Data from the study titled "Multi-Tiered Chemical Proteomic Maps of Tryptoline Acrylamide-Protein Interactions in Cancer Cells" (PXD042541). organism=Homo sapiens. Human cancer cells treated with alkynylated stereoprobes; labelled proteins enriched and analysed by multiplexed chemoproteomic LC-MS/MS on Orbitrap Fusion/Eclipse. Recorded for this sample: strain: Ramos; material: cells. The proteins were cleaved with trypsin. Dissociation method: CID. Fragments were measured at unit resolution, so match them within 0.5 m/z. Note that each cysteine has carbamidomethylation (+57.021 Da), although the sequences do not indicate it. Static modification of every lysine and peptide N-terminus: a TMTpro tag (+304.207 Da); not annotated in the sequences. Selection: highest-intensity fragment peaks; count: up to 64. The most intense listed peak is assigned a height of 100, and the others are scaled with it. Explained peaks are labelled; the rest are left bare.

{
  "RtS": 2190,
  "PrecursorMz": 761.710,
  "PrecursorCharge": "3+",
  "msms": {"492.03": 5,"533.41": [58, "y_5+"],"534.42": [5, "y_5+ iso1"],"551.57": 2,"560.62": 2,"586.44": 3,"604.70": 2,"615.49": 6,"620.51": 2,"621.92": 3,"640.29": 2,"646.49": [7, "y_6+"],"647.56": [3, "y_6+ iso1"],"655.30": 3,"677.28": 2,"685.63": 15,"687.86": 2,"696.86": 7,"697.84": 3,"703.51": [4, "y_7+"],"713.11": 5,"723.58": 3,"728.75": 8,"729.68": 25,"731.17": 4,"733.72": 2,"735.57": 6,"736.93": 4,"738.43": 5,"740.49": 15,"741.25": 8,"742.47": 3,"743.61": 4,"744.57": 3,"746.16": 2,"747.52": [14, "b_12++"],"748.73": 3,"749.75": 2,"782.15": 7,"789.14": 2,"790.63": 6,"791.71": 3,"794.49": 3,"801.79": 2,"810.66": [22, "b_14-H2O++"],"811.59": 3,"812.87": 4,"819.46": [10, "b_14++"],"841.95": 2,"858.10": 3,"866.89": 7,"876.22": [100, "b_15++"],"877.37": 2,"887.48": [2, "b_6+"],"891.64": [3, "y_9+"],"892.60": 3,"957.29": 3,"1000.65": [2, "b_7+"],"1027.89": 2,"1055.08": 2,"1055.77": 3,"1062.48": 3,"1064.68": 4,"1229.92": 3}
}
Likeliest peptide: SSSM(ox)SSLTGAYTSGIPSSSR
Posterior probability: 0.99
PTMs: oxidation on M4; Elemental formula: C87[13C]7H156N24[15N]2O37S; Explained intensity: 50%; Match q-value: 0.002; Source protein: Nuclear envelope pore membrane protein POM 121C (POM121C, A8CG34); Location: 368-387; Taxon: Homo sapiens